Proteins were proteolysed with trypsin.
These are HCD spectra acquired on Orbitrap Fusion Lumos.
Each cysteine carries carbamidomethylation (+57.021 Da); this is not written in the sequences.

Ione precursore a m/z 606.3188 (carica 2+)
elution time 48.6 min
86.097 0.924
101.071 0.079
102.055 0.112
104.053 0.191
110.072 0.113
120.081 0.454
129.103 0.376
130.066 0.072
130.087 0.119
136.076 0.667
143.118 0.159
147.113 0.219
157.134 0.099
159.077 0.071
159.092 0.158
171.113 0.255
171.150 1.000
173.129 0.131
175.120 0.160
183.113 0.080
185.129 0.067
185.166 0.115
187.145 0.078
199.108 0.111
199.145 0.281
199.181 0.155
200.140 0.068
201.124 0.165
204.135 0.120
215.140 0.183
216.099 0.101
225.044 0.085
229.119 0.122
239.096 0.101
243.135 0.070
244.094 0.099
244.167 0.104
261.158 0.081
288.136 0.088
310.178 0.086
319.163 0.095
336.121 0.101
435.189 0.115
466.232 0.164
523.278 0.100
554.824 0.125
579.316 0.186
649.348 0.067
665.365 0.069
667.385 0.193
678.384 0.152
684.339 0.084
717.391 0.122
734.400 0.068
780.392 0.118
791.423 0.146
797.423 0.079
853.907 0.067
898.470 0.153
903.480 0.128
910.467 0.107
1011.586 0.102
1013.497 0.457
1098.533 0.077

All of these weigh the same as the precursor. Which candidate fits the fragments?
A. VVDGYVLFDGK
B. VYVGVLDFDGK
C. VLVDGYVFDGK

Answer: A
Matched ions (b and y): 9 for A, 4 for B and 4 for C.

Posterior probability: 0.99
What each peak is: [(86.097, "L/I immonium"), (120.081, "F immonium"), (129.103, "y1-H2O"), (130.087, "y1-NH3"), (136.076, "Y immonium"), (147.113, "y1"), (171.150, "a2"), (199.145, "b2"), (204.135, "y2"), (319.163, "y3"), (336.121, "int. DGY"), (435.189, "int. VDGY"), (466.232, "y4"), (579.316, "y5"), (678.384, "y6"), (898.470, "y8"), (1013.497, "y9")]